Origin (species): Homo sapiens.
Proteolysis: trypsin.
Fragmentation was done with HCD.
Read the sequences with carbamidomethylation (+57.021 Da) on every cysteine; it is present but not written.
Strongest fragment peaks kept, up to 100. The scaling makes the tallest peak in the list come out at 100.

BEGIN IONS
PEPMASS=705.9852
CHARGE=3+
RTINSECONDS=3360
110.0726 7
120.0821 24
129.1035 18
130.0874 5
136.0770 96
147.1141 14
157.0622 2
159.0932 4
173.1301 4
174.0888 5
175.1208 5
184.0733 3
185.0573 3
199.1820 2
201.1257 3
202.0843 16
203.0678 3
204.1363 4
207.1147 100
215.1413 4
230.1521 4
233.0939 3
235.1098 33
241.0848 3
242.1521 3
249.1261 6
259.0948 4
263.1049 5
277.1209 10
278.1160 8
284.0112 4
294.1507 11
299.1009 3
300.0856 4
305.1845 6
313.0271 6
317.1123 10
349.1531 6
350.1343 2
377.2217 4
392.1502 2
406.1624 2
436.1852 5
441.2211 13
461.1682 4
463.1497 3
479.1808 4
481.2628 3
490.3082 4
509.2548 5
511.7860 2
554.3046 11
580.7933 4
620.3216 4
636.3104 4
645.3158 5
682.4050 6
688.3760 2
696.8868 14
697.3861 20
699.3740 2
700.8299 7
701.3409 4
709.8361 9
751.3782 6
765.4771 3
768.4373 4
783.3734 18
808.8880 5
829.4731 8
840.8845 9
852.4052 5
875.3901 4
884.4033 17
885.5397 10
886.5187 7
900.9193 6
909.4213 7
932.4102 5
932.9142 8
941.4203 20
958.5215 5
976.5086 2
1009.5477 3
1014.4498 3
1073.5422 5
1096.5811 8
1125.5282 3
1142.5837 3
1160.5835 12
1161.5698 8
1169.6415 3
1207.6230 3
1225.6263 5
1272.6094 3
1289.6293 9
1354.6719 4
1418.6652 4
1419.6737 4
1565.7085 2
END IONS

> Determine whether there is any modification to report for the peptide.
Yes. Mods: oxidation on M16.

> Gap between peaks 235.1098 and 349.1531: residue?
The observed gap, 114.0433, agrees with the residue mass of asparagine (N), 114.0429.

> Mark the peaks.
y1 147.1141 | y2 294.1507 | y3 441.2211 | y4 554.3046 | y5 682.4050 | y6 829.4731 | y7 958.5215 | y8 1073.5422 | y9 1160.5835 | y9²⁺ 580.7933 | y10 1289.6293 | y10²⁺ 645.3158 | y11 1418.6652 | y11²⁺ 709.8361 | y12²⁺ 783.3734 | y13²⁺ 840.8845 | y14²⁺ 884.4033 | y15²⁺ 941.4203 | b2 235.1098 | b3 349.1531 | b4 436.1852 | y1-H2O 129.1035 | y1-NH3 130.0874 | y2-CH4SO 230.1521 | y2-NH3 277.1209 | y3-CH4SO 377.2217 | y4-CH4SO 490.3082 | y6-CH4SO 765.4771 | y8-CH4SO 1009.5477 | y9-CH4SO 1096.5811 | y10-CH4SO 1225.6263 | y10-NH3 1272.6094 | y10-H2O²⁺ 636.3104 | y11-CH4SO 1354.6719 | y11-H2O²⁺ 700.8299 | y13-CH4SO²⁺ 808.8880 | y14-CH4SO²⁺ 852.4052 | y14-H2O²⁺ 875.3901 | y15-CH4SO²⁺ 909.4213 | y15-H2O²⁺ 932.4102 | y15-NH3²⁺ 932.9142 | y16-NH3²⁺ 1014.4498 | a2 207.1147 | internal NS-CO 174.0888 | internal NS-H2O 184.0733 | internal SD-H2O 185.0573 | internal NS 202.0843 | internal SD 203.0678 | internal EE-H2O 241.0848 | internal EE 259.0948 | internal DF 263.1049 | internal YN 278.1160 | internal NSD-H2O 299.1009 | internal NSD 317.1123 | internal DFE 392.1502 | internal FEE 406.1624 | internal SDFE 479.1808 | imm. F 120.0821 | imm. Y 136.0770 | y11+i 1419.6737

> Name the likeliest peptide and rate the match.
{"AYNSDFEESDEFKLFM(+15.99)K": "99%"}

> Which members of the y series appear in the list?
y1, y2, y3, y4, y5, y6, y7, y8, y9, y10, y11, y12, y13, y14 and y15.

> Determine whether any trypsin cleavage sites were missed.
1 found, after K13.